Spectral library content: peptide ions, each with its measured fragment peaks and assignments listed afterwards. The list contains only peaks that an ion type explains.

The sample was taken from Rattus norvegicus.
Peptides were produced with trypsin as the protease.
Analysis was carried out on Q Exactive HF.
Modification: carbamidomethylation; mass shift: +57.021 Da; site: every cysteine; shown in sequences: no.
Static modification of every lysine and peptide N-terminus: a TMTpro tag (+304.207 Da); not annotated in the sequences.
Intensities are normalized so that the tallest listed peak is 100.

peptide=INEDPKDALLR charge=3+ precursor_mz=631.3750
1. 112.087 (2.15) (immonium R-NH3)
2. 158.092 (3.82) (y(1)-NH3+)
3. 175.119 (30.49) (y(1)+)
4. 271.177 (4.16) (y(2)-NH3+)
5. 288.203 (2.99) (y(2)+)
6. 305.214 (14.85) (cleaved tag)
7. 390.304 (5.73) (a(1)+)
8. 401.287 (2.16) (y(3)+)
9. 418.299 (14.77) (b(1)+)
10. 472.324 (46.60) (y(4)+)
11. 532.342 (5.59) (b(2)+)
12. 587.352 (3.67) (y(5)+)
13. 645.390 (15.20) (int(DPK))
14. 661.385 (7.89) (b(3)+)
15. 716.427 (3.54) (int(PKDA))
16. 776.411 (62.48) (b(4)+)
17. 829.514 (2.89) (int(PKDAL))
18. 1099.682 (2.99) (y(7)-NH3+)
19. 1116.706 (100.00) (y(7)+)
20. 1231.734 (5.52) (y(8)+)
21. 1360.776 (2.90) (y(9)+)
22. 1420.793 (19.14) (b(7)+)
23. 1474.820 (14.52) (y(10)+)
24. 1491.833 (10.12) (b(8)+)
25. 1576.918 (2.92) (a(9)+)
26. 1604.916 (9.17) (b(9)+)
27. 1892.109 (80.55) (parent+)
How sure: 99%

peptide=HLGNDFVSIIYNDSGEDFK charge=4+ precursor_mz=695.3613
1. 110.071 (24.05) (immonium H)
2. 120.081 (38.48) (immonium F)
3. 136.076 (25.85) (immonium Y)
4. 305.214 (10.99) (cleaved tag)
5. 442.273 (7.31) (b(1)+)
6. 451.320 (50.49) (y(1)+)
7. 555.357 (3.45) (b(2)+)
8. 598.388 (19.92) (y(2)+)
9. 713.416 (17.74) (y(3)+)
10. 726.421 (6.70) (b(4)+)
11. 841.449 (47.97) (b(5)+)
12. 899.478 (6.25) (y(5)+)
13. 960.523 (20.65) (a(6)+)
14. 986.513 (3.11) (y(6)+)
15. 988.516 (36.52) (b(6)+)
16. 1059.591 (7.12) (a(7)+)
17. 1087.586 (25.90) (b(7)+)
18. 1156.607 (100.00) (b(8)-H2O+)
19. 1174.618 (24.55) (b(8)+)
20. 1259.706 (4.21) (a(9)+)
21. 1269.691 (18.49) (b(9)-H2O+)
22. 1287.703 (3.71) (b(9)+)
How sure: 99%

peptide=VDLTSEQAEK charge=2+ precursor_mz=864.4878
1. 305.214 (7.64) (cleaved tag)
2. 376.288 (4.83) (a(1)+)
3. 404.283 (11.17) (b(1)+)
4. 451.320 (15.08) (y(1)+)
5. 519.310 (19.68) (b(2)+)
6. 580.362 (8.07) (y(2)+)
7. 604.397 (1.85) (a(3)+)
8. 632.394 (8.36) (b(3)+)
9. 651.400 (9.39) (y(3)+)
10. 705.447 (1.09) (a(4)+)
11. 715.430 (1.15) (b(4)-H2O+)
12. 733.442 (8.55) (b(4)+)
13. 761.448 (1.17) (y(4)-H2O+)
14. 762.432 (2.27) (y(4)-NH3+)
15. 779.458 (7.59) (y(4)+)
16. 802.463 (1.64) (b(5)-H2O+)
17. 820.474 (4.18) (b(5)+)
18. 908.500 (3.96) (y(5)+)
19. 921.521 (1.93) (a(6)+)
20. 931.505 (2.37) (b(6)-H2O+)
21. 949.516 (8.65) (b(6)+)
22. 995.532 (9.05) (y(6)+)
23. 1077.575 (10.75) (b(7)+)
24. 1096.581 (7.17) (y(7)+)
25. 1148.612 (6.71) (b(8)+)
26. 1209.665 (7.89) (y(8)+)
27. 1249.660 (1.07) (a(9)+)
28. 1277.655 (9.19) (b(9)+)
29. 1324.691 (7.18) (y(9)+)
30. 1727.966 (100.00) (parent+)
How sure: 99%

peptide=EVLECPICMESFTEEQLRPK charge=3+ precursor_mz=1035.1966
1. 120.081 (1.16) (immonium F)
2. 183.149 (4.07) (int(PI-CO))
3. 211.144 (1.07) (int(PI))
4. 290.080 (1.08) (int(EC))
5. 292.078 (1.06) (int(CM))
6. 305.214 (3.03) (cleaved tag)
7. 371.175 (5.26) (int(CPI))
8. 403.164 (1.00) (int(LEC))
9. 406.262 (2.11) (a(1)+)
10. 421.121 (1.57) (int(CME))
11. 434.257 (14.71) (b(1)+)
12. 451.320 (2.19) (y(1)+)
13. 505.330 (2.60) (a(2)+)
14. 533.325 (13.93) (b(2)+)
15. 548.373 (11.71) (y(2)+)
16. 618.415 (1.37) (a(3)+)
17. 631.257 (1.54) (int(PICME))
18. 646.409 (14.07) (b(3)+)
19. 687.447 (2.08) (y(3)-NH3+)
20. 704.474 (3.31) (y(3)+)
21. 747.458 (1.89) (a(4)+)
22. 775.452 (25.54) (b(4)+)
23. 817.557 (2.73) (y(4)+)
24. 907.488 (5.91) (a(5)+)
25. 935.482 (29.88) (b(5)+)
26. 945.616 (6.09) (y(5)+)
27. 1032.535 (1.83) (b(6)+)
28. 1074.659 (7.64) (y(6)+)
29. 1117.625 (2.36) (a(7)+)
30. 1145.619 (12.02) (b(7)+)
31. 1203.702 (6.10) (y(7)+)
32. 1304.750 (10.42) (y(8)+)
33. 1305.646 (3.29) (b(8)+)
34. 1436.700 (1.88) (b(9)+)
35. 1451.821 (7.45) (y(9)+)
36. 1538.851 (17.31) (y(10)+)
37. 1565.736 (2.14) (b(10)+)
38. 1649.883 (1.14) (y(11)-H2O+)
39. 1667.893 (9.73) (y(11)+)
40. 1798.931 (2.89) (y(12)+)
41. 1940.943 (1.20) (y(13)-H2O+)
42. 1958.963 (16.72) (y(13)+)
43. 2072.052 (1.99) (y(14)+)
44. 2151.083 (1.84) (y(15)-H2O+)
45. 2169.102 (23.63) (y(15)+)
46. 2311.118 (1.28) (y(16)-H2O+)
47. 2329.130 (12.21) (y(16)+)
48. 2440.160 (1.34) (y(17)-H2O+)
49. 2458.173 (5.10) (y(17)+)
50. 2556.209 (4.96) (b(18)+)
51. 2571.257 (5.40) (y(18)+)
52. 2670.325 (3.68) (y(19)+)
53. 3103.574 (100.00) (parent+)
How sure: 99%

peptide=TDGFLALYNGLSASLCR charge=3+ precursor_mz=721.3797
1. 120.081 (15.56) (immonium F)
2. 136.076 (30.03) (immonium Y)
3. 157.133 (2.68) (int(LA-CO))
4. 158.092 (1.21) (y(1)-NH3+)
5. 172.072 (2.84) (int(NG))
6. 175.119 (6.75) (y(1)+)
7. 185.128 (1.97) (int(LA))
8. 249.160 (3.39) (int(LY-CO))
9. 277.155 (1.29) (int(LY))
10. 278.114 (4.16) (int(YN))
11. 285.156 (1.71) (int(NGL))
12. 305.214 (1.75) (cleaved tag)
13. 318.123 (5.63) (y(2)-NH3+)
14. 335.135 (4.94) (int(YNG))
15. 335.150 (3.65) (y(2)+)
16. 406.262 (1.98) (b(1)+)
17. 431.208 (1.54) (y(3)-NH3+)
18. 448.237 (2.80) (y(3)+)
19. 521.289 (6.12) (b(2)+)
20. 535.266 (11.39) (y(4)+)
21. 578.310 (18.18) (b(3)+)
22. 606.302 (13.73) (y(5)+)
23. 675.324 (1.28) (y(6)-H2O+)
24. 676.307 (1.40) (y(6)-NH3+)
25. 693.335 (42.55) (y(6)+)
26. 697.384 (12.94) (a(4)+)
27. 707.368 (1.78) (b(4)-H2O+)
28. 725.379 (100.00) (b(4)+)
29. 806.419 (10.36) (y(7)+)
30. 810.467 (5.30) (a(5)+)
31. 820.451 (1.25) (b(5)-H2O+)
32. 838.463 (55.91) (b(5)+)
33. 845.428 (1.35) (y(8)-H2O+)
34. 863.440 (35.28) (y(8)+)
35. 881.505 (3.21) (a(6)+)
36. 891.491 (1.23) (b(6)-H2O+)
37. 909.499 (79.25) (b(6)+)
38. 959.472 (2.00) (y(9)-H2O+)
39. 960.457 (8.45) (y(9)-NH3+)
40. 977.483 (41.63) (y(9)+)
41. 994.590 (2.15) (a(7)+)
42. 1022.584 (23.95) (b(7)+)
43. 1122.537 (1.97) (y(10)-H2O+)
44. 1123.520 (13.65) (y(10)-NH3+)
45. 1140.547 (34.35) (y(10)+)
46. 1185.646 (2.31) (b(8)+)
47. 1236.605 (4.05) (y(11)-NH3+)
48. 1253.631 (8.82) (y(11)+)
49. 1307.642 (2.85) (y(12)-NH3+)
50. 1324.669 (5.00) (y(12)+)
51. 1356.712 (9.97) (b(10)+)
How sure: 99%

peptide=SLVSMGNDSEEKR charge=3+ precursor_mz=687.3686
1. 175.119 (7.33) (y(1)+)
2. 305.214 (4.73) (cleaved tag)
3. 392.246 (5.85) (b(1)+)
4. 505.330 (7.20) (b(2)+)
5. 604.399 (9.46) (b(3)+)
6. 607.421 (7.43) (y(2)+)
7. 673.419 (1.90) (b(4)-H2O+)
8. 691.431 (6.77) (b(4)+)
9. 736.463 (3.24) (y(3)+)
10. 822.470 (2.55) (b(5)+)
11. 952.538 (14.63) (y(5)+)
12. 1067.564 (2.44) (y(6)+)
13. 1108.563 (7.87) (b(8)+)
14. 1181.608 (1.91) (y(7)+)
15. 1238.630 (8.93) (y(8)+)
16. 1369.670 (6.84) (y(9)+)
17. 1439.677 (2.02) (y(10)-NH3+)
18. 1453.680 (2.26) (b(11)+)
19. 1456.702 (19.75) (y(10)+)
20. 1555.768 (9.40) (y(11)+)
21. 1668.854 (4.69) (y(12)+)
22. 2060.090 (100.00) (parent+)
How sure: 99%